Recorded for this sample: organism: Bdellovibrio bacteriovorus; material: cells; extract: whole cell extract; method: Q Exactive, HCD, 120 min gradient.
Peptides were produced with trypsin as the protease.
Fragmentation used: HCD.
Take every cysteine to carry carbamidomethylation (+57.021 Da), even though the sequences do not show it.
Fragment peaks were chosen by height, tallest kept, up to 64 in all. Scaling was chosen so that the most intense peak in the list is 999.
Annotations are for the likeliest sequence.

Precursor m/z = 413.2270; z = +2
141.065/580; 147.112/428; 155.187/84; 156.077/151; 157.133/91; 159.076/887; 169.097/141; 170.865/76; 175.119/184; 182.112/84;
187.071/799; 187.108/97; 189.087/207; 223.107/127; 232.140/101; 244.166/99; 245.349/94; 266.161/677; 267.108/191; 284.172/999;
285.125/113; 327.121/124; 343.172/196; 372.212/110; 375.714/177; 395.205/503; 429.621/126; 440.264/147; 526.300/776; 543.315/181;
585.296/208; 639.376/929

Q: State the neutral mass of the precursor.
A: Applying (m/z − 1.00728) × 2 yields 824.439 Da.

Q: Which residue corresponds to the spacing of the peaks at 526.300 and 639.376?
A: The difference is 113.076, which corresponds to leucine or isoleucine (L/I), residue mass 113.084.

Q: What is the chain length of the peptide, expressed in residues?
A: 7 amino acid residues.

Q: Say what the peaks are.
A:
mz,ion
147.112,y1
284.172,y2
526.300,y4
639.376,y5
187.071,b2
266.161,y2-H2O
395.205,y3-H2O
375.714,y6-H2O^2+
159.076,a2
267.108,internal EH

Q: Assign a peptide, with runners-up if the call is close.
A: GELLEHK
Probability correct: 0.90
Could also be: none close